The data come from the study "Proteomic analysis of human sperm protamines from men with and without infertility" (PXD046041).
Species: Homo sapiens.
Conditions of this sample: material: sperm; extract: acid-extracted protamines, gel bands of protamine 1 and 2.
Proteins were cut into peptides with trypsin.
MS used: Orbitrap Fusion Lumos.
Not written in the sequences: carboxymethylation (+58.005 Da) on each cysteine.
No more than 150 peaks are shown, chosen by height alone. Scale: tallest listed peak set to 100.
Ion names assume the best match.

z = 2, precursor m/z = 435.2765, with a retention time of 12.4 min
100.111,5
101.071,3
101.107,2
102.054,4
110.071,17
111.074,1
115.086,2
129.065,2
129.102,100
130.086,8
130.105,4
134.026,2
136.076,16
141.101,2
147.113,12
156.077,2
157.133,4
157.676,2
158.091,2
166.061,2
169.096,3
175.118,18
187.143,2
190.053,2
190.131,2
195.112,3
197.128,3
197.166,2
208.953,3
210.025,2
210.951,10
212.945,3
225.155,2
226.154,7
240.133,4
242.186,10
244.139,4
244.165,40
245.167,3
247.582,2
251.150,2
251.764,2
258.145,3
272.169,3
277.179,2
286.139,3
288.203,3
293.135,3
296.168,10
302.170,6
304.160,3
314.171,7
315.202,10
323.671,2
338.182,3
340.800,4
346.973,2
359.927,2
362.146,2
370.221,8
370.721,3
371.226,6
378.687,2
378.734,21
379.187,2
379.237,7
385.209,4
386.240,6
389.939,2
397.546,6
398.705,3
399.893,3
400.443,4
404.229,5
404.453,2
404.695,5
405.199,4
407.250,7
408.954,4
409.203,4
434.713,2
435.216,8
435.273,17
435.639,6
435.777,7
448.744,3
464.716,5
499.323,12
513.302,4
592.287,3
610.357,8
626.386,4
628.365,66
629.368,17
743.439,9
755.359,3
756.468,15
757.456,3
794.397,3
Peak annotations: {"147.11": "y1+", "244.17": "y2+", "315.20": "y3+", "386.24": "y4+", "499.32": "y5+", "628.37": "y6+", "378.73": "y7++", "242.19": "b2+", "626.39": "b6+", "129.10": "y1-H2O+", "130.09": "y1-NH3+", "226.15": "y2-H2O+", "610.36": "y6-H2O+", "370.22": "y7-NH3++", "435.27": "precursor++", "240.13": "AAP internal", "314.17": "ELA internal", "371.23": "KEL internal", "385.21": "ELAA internal", "101.11": "immonium K", "102.05": "immonium E", "130.11": "y1-H2O+ iso1", "245.17": "y2+ iso1", "370.72": "y7-NH3++ iso1", "379.24": "y7++ iso1", "435.78": "precursor++ iso1", "629.37": "y6+ iso1"}
Best match: LKELAAPK
Chance of being right: 0.99
PTMs: none
Monoisotopic mass: 868.5382 Da
Error: +0.3 ppm
Explained intensity: 57%
Bond coverage: 7 of 7
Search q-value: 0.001
Source protein: Sperm microtubule associated protein 2 (SPMAP2, Q9P2T0)
Residues: 232-239
Species: Homo sapiens
Residues whose order the peaks leave open: none